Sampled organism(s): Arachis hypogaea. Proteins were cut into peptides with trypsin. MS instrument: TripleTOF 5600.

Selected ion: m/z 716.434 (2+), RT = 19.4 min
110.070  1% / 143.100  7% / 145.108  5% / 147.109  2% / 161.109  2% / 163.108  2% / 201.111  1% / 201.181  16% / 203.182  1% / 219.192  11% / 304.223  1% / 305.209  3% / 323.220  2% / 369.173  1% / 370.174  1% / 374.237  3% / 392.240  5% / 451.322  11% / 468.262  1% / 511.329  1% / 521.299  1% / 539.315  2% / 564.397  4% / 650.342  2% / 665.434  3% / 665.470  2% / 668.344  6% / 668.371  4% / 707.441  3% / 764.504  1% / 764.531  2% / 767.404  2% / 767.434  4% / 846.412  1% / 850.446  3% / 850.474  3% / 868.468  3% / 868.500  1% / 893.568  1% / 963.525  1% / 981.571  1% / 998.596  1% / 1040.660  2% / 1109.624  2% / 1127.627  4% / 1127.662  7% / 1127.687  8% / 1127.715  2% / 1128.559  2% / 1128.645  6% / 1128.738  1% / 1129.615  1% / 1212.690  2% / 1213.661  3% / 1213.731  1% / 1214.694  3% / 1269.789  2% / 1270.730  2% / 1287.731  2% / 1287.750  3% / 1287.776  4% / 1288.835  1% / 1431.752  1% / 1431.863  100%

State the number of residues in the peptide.
Length: 7 residues.

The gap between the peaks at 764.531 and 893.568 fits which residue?
Gap of 129.037 observed, consistent with residue mass 129.043 for glutamate (E).

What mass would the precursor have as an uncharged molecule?
With 1.00728 as the proton mass, (m/z − 1.00728) × 2 = 1430.853 Da.

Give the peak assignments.
y1 +K(itraq8) at 451.322 | y2 +L at 564.397 | y4 +VT at 764.531 | y5 +E at 893.568 | b1 +(itraq8)-S at 392.240 | b2 +F at 539.315 | b3 +E at 668.344 | b4 +V at 767.434 | b5 +T at 868.468 | b6 +L at 981.571 | b2-H2O at 521.299 | b3-H2O at 650.342 | b5-H2O at 850.474 | a2 at 511.329 | parent-H2O++ at 707.441

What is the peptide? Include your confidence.
1) (itraq8)-SFEVTLK(itraq8), 99%

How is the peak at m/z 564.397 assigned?
m/z 564.397 corresponds to y2, i.e. the last 2 residues (LK), charge 1+.

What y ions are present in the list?
y1, y2, y4 and y5.